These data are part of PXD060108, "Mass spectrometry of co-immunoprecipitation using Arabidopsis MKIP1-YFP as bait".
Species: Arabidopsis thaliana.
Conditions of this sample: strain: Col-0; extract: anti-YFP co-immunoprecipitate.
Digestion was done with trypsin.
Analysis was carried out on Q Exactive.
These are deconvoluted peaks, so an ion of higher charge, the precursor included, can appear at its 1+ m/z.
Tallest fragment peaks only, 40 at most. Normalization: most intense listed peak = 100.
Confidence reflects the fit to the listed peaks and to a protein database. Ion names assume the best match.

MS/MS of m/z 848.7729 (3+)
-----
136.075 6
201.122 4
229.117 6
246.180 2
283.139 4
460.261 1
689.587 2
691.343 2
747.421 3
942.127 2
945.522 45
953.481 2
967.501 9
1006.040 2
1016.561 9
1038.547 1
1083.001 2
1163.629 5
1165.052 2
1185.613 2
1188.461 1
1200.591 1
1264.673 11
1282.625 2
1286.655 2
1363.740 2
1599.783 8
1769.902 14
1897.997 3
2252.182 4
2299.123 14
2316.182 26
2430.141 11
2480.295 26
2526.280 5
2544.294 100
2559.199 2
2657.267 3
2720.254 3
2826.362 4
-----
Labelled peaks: none
Candidate sequences: not identified